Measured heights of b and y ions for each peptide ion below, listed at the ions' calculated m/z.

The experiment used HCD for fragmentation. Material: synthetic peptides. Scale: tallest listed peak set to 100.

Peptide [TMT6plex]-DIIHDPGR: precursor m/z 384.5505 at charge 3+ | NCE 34
> 165.100 1 [y3²⁺]
> 175.119 17 [y1]
> 232.140 3 [y2]
> 291.143 10 [y5²⁺]
> 329.193 100 [y3]
> 345.197 34 [b1]
> 354.716 4 [b4²⁺]
> 412.229 6 [b5²⁺]
> 444.220 6 [y4]
> 458.281 52 [b2]
> 571.365 37 [b3]
> 581.279 5 [y5]

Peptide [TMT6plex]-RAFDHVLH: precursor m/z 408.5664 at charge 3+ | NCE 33
> 156.077 78 [y1]
> 193.639 1 [b1²⁺]
> 269.161 10 [y2]
> 360.206 100 [b4²⁺]
> 368.229 1 [y3]
> 428.735 94 [b5²⁺]
> 478.269 31 [b6²⁺]
> 505.288 2 [y4]
> 534.811 9 [b7²⁺]
> 719.404 10 [b4]
> 856.463 9 [b5]

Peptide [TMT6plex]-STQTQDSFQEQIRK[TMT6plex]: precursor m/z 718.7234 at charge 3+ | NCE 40
> 317.202 57 [b1]
> 376.276 100 [y1]
> 387.263 23 [y4²⁺]
> 418.250 38 [b2]
> 532.377 10 [y2]
> 546.308 73 [b3]
> 589.348 9 [y7²⁺]
> 632.864 82 [y8²⁺]
> 647.356 35 [b4]
> 690.378 8 [y9²⁺]
> 754.407 20 [y10²⁺]
> 773.519 11 [y4]
> 775.415 24 [b5]
> 804.931 15 [y11²⁺]
> 889.947 12 [b13²⁺]
> 890.442 93 [b6]
> 919.484 15 [y13²⁺]
> 977.474 40 [b7]
> 1030.621 13 [y6]
> 1124.542 19 [b8]
> 1177.689 16 [y7]
> 1252.601 15 [b9]
> 1264.721 29 [y8]
> 1379.748 16 [y9]
> 1608.854 12 [y11]

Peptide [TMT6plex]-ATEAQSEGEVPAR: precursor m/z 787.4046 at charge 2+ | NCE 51
> 175.119 100 [y1]
> 246.156 6 [y2]
> 301.207 56 [b1]
> 343.209 42 [y3]
> 402.255 34 [b2]
> 442.277 33 [y4]
> 531.298 83 [b3]
> 602.335 45 [b4]
> 628.341 15 [y6]
> 730.393 27 [b5]
> 757.384 3 [y7]
> 817.425 8 [b6]
> 844.416 3 [y8]
> 946.468 6 [b7]
> 1003.489 7 [b8]
> 1043.512 4 [y10]
> 1132.532 3 [b9]

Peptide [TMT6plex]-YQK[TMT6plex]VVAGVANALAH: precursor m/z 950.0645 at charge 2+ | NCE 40
> 156.077 100 [y1]
> 227.114 38 [y2]
> 340.198 5 [y3]
> 393.234 11 [b1]
> 411.235 3 [y4]
> 521.292 11 [b2]
> 596.315 1 [y6]
> 602.876 63 [b7²⁺]
> 652.411 38 [b8²⁺]
> 687.929 33 [b9²⁺]
> 744.951 53 [b10²⁺]
> 780.469 11 [b11²⁺]
> 878.550 21 [b3]
> 977.618 19 [b4]
> 1076.687 12 [b5]
> 1147.724 8 [b6]
> 1204.745 10 [b7]
> 1303.814 6 [b8]
> 1374.851 3 [b9]
> 1488.894 5 [b10]
> 1559.931 2 [b11]

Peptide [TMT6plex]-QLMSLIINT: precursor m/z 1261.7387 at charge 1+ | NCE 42
> 358.229 100 [b1]
> 471.313 79 [b2]
> 602.353 75 [b3]
> 689.385 85 [b4]
> 802.469 19 [b5]
> 915.553 4 [b6]

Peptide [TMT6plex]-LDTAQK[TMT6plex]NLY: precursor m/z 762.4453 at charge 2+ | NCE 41
> 182.081 2 [y1]
> 343.254 32 [b1]
> 458.281 100 [b2]
> 558.345 18 [b6²⁺]
> 559.329 45 [b3]
> 615.366 21 [b7²⁺]
> 630.366 35 [b4]
> 671.908 2 [b8²⁺]
> 758.425 31 [b5]
> 766.466 16 [y4]
> 894.525 5 [y5]
> 965.562 6 [y6]
> 1066.609 7 [y7]
> 1181.636 5 [y8]

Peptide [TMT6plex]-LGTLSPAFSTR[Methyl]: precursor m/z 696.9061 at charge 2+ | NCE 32
> 189.135 97 [y1]
> 290.182 15 [y2]
> 343.254 100 [b1]
> 400.276 28 [b2]
> 501.323 36 [b3]
> 595.320 6 [y5]
> 614.407 45 [b4]
> 692.373 51 [y6]
> 701.440 86 [b5]
> 779.405 32 [y7]
> 869.529 51 [b7]
> 892.489 24 [y8]
> 993.536 13 [y9]
> 1016.598 20 [b8]
> 1050.558 82 [y10]
> 1103.630 18 [b9]
> 1204.677 15 [b10]